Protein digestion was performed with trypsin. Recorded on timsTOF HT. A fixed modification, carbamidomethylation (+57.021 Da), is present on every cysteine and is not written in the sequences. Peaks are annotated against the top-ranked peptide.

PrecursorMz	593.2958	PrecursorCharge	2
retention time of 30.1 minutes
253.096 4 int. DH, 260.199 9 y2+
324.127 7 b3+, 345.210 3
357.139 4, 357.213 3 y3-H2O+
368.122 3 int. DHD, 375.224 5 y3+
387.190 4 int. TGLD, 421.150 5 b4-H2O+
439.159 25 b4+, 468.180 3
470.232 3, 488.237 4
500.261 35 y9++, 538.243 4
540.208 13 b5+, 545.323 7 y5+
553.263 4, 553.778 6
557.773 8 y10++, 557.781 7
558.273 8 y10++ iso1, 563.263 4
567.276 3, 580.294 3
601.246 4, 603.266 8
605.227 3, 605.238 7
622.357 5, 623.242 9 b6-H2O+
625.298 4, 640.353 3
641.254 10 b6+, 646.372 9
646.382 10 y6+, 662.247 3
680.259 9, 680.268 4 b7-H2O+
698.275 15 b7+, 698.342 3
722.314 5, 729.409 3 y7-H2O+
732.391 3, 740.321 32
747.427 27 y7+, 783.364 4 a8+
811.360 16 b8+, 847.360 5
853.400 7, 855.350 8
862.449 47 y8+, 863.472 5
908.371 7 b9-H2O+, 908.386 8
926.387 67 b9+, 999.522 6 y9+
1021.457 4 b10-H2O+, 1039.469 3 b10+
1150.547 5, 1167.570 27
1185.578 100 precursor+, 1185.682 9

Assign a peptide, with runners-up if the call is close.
{"ADHDTTGLDIK": 0.99}

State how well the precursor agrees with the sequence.
The calculated m/z is 593.2909, so the error is +8.2 ppm.